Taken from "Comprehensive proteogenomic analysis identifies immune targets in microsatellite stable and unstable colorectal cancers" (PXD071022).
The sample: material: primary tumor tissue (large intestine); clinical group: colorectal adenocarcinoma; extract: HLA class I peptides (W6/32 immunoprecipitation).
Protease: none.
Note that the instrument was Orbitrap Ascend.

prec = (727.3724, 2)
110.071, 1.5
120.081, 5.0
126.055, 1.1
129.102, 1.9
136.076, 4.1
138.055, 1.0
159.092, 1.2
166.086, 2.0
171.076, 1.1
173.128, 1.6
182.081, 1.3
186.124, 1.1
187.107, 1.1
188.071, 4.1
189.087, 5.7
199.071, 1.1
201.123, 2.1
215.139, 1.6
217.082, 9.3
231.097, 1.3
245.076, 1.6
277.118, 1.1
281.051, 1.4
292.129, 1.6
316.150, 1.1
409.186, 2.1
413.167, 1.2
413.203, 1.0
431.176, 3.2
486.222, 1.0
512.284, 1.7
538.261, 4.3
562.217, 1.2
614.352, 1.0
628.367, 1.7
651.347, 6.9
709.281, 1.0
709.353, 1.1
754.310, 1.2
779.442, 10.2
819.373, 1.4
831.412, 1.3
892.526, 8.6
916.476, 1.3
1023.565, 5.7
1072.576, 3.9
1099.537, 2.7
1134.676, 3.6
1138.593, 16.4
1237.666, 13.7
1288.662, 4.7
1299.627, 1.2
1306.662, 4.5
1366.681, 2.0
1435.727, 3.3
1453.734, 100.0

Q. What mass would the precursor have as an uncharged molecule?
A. With 1.00728 as the proton mass, (m/z − 1.00728) × 2 = 1452.730 Da.

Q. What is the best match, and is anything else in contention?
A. SEVDMLKIRSEF
Assignment confidence: high

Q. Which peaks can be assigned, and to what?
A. 166.086 y_1; 538.261 y_4; 651.347 y_5; 779.442 y_6; 892.526 y_7; 1023.565 y_8; 512.284 y_8^2; 1138.593 y_9; 1237.666 y_10; 217.082 b_2; 316.150 b_3; 431.176 b_4; 562.217 b_5; 916.476 b_8; 1072.576 b_9; 1288.662 b_11; 277.118 y_2-H2O; 199.071 b_2-H2O; 413.167 b_4-H2O; 189.087 a_2; 1453.734 p; 120.081 immonium F